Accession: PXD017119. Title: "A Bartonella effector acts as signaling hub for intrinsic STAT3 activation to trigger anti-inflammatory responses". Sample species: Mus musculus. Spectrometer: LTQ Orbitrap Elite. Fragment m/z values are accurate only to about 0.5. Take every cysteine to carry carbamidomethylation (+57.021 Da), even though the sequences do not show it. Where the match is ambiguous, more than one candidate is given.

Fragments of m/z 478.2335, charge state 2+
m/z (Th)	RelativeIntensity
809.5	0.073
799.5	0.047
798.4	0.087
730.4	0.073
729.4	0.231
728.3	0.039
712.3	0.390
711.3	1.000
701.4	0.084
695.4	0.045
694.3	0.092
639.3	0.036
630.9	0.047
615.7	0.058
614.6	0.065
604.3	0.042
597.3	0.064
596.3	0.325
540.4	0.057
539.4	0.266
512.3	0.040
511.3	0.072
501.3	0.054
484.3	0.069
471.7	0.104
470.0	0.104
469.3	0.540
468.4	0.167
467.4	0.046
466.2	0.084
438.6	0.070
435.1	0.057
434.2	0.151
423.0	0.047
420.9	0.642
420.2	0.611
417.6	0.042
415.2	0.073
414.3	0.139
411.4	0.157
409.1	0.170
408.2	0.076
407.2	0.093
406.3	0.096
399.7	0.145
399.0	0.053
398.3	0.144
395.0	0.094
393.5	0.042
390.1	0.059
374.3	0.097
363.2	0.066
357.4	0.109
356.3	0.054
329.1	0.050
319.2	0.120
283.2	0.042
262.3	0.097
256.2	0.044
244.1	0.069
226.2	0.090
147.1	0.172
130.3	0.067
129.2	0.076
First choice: RSLS[Phospho]LGDK
Probability correct: 80%
Next best: RS[Phospho]LSLGDK 20%
Protein match: Synergin gamma (Synrg, Q5SV85)
Precursor neutral mass: 954.452 Da
Marked peaks (top candidate):
147.1	y1
226.2	b2-H2O
262.3	y2
319.2	y3
357.4	b3
414.3	y4-H2O
469.3	p-H2O++
501.3	y5-H3PO4
539.4	b5-H3PO4
540.4	b5-H3PO4 M+1
596.3	b6-H3PO4
597.3	b6-H3PO4 M+1
614.6	y6-H3PO4
694.3	b6 or y6-H2O
701.4	y7-H3PO4
711.3	b7-H3PO4
712.3	y6
809.5	b7